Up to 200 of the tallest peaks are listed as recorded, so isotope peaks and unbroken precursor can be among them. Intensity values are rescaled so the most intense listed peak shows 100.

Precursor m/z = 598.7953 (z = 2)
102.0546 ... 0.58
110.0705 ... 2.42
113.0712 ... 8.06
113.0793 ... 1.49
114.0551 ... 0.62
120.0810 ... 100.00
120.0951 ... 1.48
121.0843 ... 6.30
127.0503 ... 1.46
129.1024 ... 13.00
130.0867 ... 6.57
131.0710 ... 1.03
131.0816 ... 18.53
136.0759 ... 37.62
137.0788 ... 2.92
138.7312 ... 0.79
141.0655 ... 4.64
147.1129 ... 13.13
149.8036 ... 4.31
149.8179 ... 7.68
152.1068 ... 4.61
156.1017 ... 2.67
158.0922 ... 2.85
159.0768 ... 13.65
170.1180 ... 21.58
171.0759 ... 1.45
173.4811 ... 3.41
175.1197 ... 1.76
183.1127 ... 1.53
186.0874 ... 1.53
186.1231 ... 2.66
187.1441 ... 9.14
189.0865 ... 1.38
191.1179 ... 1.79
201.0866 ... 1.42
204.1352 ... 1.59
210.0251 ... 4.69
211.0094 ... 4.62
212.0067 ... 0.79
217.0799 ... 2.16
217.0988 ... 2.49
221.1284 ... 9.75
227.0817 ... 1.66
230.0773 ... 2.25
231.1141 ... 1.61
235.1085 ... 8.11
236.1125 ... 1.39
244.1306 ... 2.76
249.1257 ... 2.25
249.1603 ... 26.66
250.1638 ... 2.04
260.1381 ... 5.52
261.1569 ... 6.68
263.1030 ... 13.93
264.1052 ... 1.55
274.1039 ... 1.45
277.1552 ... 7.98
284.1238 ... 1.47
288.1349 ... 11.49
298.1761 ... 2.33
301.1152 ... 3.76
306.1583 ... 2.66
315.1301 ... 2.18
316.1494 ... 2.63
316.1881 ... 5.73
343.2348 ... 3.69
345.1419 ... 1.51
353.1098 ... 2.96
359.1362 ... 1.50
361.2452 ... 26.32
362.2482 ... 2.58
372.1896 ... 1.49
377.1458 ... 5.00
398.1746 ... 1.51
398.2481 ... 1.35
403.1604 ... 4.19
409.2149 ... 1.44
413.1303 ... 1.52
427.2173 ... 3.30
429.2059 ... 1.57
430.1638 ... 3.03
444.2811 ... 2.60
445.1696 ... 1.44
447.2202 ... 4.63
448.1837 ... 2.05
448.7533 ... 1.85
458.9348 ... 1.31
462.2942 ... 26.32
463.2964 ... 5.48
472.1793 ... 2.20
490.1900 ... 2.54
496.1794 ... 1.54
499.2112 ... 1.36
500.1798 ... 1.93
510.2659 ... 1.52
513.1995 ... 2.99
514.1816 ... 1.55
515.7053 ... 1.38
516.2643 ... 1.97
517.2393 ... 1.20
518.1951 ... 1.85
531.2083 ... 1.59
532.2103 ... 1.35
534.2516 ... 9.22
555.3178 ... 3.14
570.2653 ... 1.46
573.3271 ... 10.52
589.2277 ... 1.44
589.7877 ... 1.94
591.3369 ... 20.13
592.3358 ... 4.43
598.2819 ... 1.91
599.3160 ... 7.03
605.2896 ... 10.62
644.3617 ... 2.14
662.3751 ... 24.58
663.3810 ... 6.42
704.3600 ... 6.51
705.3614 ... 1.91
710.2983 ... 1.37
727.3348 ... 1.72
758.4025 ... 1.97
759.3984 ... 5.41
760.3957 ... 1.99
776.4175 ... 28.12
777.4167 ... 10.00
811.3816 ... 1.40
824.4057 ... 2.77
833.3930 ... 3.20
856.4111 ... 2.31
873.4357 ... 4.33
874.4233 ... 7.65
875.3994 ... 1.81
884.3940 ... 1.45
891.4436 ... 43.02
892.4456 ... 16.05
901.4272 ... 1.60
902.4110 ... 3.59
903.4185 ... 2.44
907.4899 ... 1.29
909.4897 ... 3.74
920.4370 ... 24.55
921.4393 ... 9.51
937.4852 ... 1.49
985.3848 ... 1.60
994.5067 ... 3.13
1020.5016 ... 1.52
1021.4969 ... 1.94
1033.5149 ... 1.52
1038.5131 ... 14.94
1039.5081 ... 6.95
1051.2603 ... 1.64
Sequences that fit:
- GTFDNAETK[hydroxyisobutyryl]K (good, 90%)
Modifications: hydroxyisobutyrylation on K9 | Elemental formula: C51H81N13O20 | Precursor error: +3.3 ppm | Bonds covered: 8 of 9 | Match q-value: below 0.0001 | Source protein: Cytoplasmic dynein 1 heavy chain 1 (Dync1h1, Q9JHU4)
Fragment matches: 147.1129: y1, 361.2452: y2, 462.2942: y3, 591.3369: y4, 662.3751: y5, 776.4175: y6, 891.4436: y7, 1038.5131: y8, 159.0768: b2, 129.1024: y1-H2O, 130.0867: y1-NH3, 343.2348: y2-H2O, 444.2811: y3-H2O, 573.3271: y4-H2O, 644.3617: y5-H2O, 758.4025: y6-H2O, 873.4357: y7-H2O, 874.4233: y7-NH3, 1020.5016: y8-H2O, 141.0655: b2-H2O, 288.1349: b3-H2O, 403.1604: b4-H2O, 518.1951: b5-NH3, 589.2277: b6-NH3, 131.0816: a2, 589.7877: prec-H2O²⁺, 158.0922: int NA-CO, 186.0874: int NA, 201.0866: int AE, 221.1284: int TF-CO, 230.0773: int DN, 231.1141: int TF-H2O, 235.1085: int FD-CO, 249.1257: int TF, 263.1030: int FD, 298.1761: int TK[hydroxyisobutyryl]-H2O, 301.1152: int DNA, 315.1301: int NAE, 316.1881: int TK[hydroxyisobutyryl], 377.1458: int FDN, 448.1837: int FDNA, 516.2643: int AETK[hydroxyisobutyryl], 102.0546: immonium E, 120.0810: immonium F, 121.0843: immonium F iso1, 236.1125: int FD-CO iso1, 264.1052: int FD iso1, 362.2482: y2 iso1, 463.2964: y3 iso1, 592.3358: y4 iso1, 663.3810: y5 iso1, 777.4167: y6 iso1, 892.4456: y7 iso1, 1021.4969: y8-H2O iso1, 1039.5081: y8 iso1

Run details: Organism(s): Mus musculus. Digestion of the proteins employed trypsin. The mass spectrometer used was Q Exactive Plus, with HCD as the fragmentation method.